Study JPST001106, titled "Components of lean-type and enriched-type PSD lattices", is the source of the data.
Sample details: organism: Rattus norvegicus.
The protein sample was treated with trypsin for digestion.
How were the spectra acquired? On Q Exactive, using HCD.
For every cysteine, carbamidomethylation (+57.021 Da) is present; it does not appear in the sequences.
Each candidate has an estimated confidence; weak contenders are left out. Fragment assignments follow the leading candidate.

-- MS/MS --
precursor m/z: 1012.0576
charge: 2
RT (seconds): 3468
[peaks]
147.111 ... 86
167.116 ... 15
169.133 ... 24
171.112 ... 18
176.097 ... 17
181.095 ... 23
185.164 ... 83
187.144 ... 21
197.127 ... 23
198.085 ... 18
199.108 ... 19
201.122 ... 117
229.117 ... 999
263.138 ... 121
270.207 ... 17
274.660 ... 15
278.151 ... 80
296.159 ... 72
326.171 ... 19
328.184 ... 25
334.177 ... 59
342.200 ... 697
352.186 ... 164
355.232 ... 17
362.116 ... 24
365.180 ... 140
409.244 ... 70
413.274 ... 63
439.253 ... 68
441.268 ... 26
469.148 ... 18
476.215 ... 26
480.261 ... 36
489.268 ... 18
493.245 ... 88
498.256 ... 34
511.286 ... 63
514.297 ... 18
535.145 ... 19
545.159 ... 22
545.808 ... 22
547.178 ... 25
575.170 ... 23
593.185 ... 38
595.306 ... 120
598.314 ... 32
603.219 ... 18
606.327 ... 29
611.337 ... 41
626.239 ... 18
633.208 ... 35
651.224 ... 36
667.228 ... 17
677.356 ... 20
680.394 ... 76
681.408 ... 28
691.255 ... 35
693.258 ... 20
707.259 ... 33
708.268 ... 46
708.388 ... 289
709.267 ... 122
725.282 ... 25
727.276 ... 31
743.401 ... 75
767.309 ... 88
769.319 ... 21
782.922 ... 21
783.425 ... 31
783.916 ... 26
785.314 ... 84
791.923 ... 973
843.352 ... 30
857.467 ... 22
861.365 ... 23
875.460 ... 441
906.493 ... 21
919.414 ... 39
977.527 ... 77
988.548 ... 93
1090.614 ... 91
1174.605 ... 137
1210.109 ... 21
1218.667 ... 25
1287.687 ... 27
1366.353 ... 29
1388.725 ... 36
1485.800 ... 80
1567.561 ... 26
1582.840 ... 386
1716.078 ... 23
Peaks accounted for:
y(1) +K	147.11
y(2) +M	278.15
y(3) +S	365.18
y(4) +Q	493.25
y(5) +I	606.33
y(6) +A	677.36
y(8) +PT	875.46
y(9) +I	988.55
y(11) +GE	1174.61
y(12) +L	1287.69
y(13) +T	1388.73
y(14) +P	1485.80
y(14)++	743.40
y(15) +P	1582.84
y(15)++	791.92
b(2) +VE	229.12
b(3) +L	342.20
b(4) +V	441.27
y(4)-NH3	476.22
y(15)-H2O++	782.92
a(2)	201.12
a(4)	413.27
int(VP-CO)	169.13
int(LG)	171.11
int(PT-H2O)	181.10
int(VP)	197.13
int(PT)	199.11
int(PPT)	296.16
int(PPTL)	409.24
int(ELVP)	439.25
int(PTLGE)	498.26
int(PTAIQ)	511.29
int(PPTLGE)	595.31
int(PTAIQS)	598.31
int(PTLGEI)	611.34
y(15)-H2O++ iso1	783.43
Ranked matches:
1. VELVPPTLGEIPTAIQSMK - 99%
Calculated mass: 2022.1071 Da
Error: -3.2 ppm
Explained intensity: 69%
Cleavages seen: 15 of 18
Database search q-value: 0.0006
Order not fixed by the main ion series: V1-E2, G9-E10, P12-T13